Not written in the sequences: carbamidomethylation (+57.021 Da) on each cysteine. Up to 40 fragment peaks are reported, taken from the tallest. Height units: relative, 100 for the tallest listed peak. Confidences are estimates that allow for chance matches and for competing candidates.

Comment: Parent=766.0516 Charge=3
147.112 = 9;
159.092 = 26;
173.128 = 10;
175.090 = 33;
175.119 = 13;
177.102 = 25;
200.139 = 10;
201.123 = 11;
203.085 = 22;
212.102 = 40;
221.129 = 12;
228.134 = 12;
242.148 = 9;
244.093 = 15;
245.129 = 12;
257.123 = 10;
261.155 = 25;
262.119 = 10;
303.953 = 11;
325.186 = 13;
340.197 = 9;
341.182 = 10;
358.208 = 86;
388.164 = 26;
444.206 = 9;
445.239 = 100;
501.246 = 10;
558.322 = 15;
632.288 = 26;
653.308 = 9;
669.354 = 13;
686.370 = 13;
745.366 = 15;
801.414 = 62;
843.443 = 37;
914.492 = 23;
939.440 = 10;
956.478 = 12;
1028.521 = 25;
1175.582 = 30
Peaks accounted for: 147.112 [y1]; 261.155 [y2]; 358.208 [y3]; 445.239 [y4]; 558.322 [y5]; 801.414 [y7]; 914.492 [y8]; 203.085 [b2]; 388.164 [b4]; 632.288 [b6]; 745.366 [b7]; 340.197 [y3-H2O]; 341.182 [y3-NH3]; 669.354 [y6-NH3]; 175.090 [a2]; 173.128 [internal IS-CO]; 200.139 [internal NI-CO]; 201.123 [internal IS]; 212.102 [internal PN]; 228.134 [internal NI]; 242.148 [internal LQ]; 244.093 [internal DQ]; 245.129 [internal ML]; 257.123 [internal AGQ]; 262.119 [internal FN]; 444.206 [internal DQIS]
Assignment: MAGQMLLQTFFNIDQISPNK, 99%
Modified residues: none
Formula: C102H162N26O30S2
Calculated mass: 2295.1392 Da
Precursor mass error: -2.7 ppm
Share of listed intensity explained: 72%
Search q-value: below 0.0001
Protein's organism: Homo sapiens
Residues whose order the peaks leave open: M1-A2, G3-Q4, M5-L6, Q8-N12, D14-Q15

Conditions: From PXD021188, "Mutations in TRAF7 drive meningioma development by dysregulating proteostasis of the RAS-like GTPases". The sample was obtained from Homo sapiens. The study asks how loss of the E3 ubiquitin ligase TRAF7, mutated in meningioma, rewires the proteome of primary meningeal cells. These shotgun proteome runs likely compare TRAF7 knockdown (shTRAF7) with GFP control knockdown (shGFP), in triplicate. Experimental condition: material: primary meningeal cells; extract: tryptic digest, total proteome. Proteins were cut into peptides with trypsin. The peptides were measured on Q Exactive HF.